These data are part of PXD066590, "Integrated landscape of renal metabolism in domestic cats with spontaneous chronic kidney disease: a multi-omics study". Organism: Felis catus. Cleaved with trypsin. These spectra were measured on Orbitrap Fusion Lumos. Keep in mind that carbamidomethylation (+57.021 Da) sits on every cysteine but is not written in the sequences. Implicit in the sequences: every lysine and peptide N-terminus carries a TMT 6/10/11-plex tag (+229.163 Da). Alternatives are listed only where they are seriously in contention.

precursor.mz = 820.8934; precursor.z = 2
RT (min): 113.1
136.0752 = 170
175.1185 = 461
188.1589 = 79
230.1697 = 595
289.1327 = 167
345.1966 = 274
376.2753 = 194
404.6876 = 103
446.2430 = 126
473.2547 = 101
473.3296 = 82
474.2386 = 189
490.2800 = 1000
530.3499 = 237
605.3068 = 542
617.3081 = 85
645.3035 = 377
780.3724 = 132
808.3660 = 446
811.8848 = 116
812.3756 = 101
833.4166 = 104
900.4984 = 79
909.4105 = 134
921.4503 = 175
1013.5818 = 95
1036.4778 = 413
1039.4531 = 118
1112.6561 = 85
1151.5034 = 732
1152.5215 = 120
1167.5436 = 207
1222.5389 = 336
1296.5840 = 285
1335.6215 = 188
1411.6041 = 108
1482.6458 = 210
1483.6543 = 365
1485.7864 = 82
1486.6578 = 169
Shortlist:
1. DEGNYLDDALMR 99%
Mods: only the fixed ones
Precursor error: +0.5 ppm
Bond coverage: 10 of 11
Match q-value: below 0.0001
Source protein: Annexin (ANXA5, A0ABI7ZFW7)
Species: Felis catus
Observed mass: 1639.772 Da
Order not shown by the fragments: G3-N4
Identified fragments: 490.2800 = y4, 1151.5034 = b8, 230.1697 = cleaved tag, 605.3068 = y5, 175.1185 = y1, 808.3660 = b5, 1036.4778 = b7, 645.3035 = b4, 1222.5389 = b9, 1296.5840 = y11, 345.1966 = b1, 1167.5436 = y10, 474.2386 = b2, 1335.6215 = b10, 921.4503 = b6, 136.0752 = imm. Y, 289.1327 = y2-NH3, 780.3724 = a5, 446.2430 = a2, 811.8848 = p-H2O 2+, 833.4166 = y7, 812.3756 = p-NH3 2+, 473.2547 = y4-NH3, 617.3081 = a4